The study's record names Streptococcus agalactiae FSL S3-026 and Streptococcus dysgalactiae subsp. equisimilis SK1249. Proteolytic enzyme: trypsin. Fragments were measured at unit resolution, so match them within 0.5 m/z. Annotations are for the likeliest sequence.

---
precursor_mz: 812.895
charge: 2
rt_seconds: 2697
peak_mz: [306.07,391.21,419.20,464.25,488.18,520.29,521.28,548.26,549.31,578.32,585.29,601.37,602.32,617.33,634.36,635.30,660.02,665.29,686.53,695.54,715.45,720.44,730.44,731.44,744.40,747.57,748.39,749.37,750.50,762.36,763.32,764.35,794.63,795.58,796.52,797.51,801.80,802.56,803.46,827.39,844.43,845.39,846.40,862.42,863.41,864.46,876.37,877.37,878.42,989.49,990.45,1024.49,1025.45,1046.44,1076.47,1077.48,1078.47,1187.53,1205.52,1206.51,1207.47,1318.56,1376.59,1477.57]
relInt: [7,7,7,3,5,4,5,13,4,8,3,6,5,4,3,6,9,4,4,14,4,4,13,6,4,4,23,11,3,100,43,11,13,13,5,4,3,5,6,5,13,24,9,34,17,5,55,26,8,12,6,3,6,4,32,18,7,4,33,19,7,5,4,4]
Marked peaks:
306.07  b3
391.21  a4
419.20  b4
464.25  y4
520.29  a5
521.28  y5
548.26  b5
549.31  b5 isotope
578.32  y6
617.33  b6-H2O
635.30  b6
660.02  y13^2+
665.29  y7
695.54  y14^2+
720.44  a7
730.44  b7-H2O
731.44  b7-H2O isotope
744.40  y8-H2O
748.39  b7
749.37  b7 isotope
762.36  y8
763.32  y8 isotope
803.46  p-H2O^2+
844.43  b8-H2O
845.39  b8-NH3
846.40  b8-NH3 isotope
862.42  b8
863.41  b8 isotope
876.37  y9
877.37  y9 isotope
989.49  y10
990.45  y10 isotope
1046.44  b10
1076.47  y11
1077.48  y11 isotope
1187.53  y12-H2O
1205.52  y12
1206.51  y12 isotope
1318.56  y13
1376.59  b14
1477.57  b15
Best match: YAAIESLNPSGGSETK via the M+1 peak
ID confidence: probable, 90%
Modifications: none
Chemical formula: C69H110N18O27
Theoretical neutral mass: 1622.7788 Da
Bond coverage: 13 of 15
Precursor neutral mass: 1623.775 Da (M+1 peak)
Order not shown by the fragments: Y1-A2, S13-E14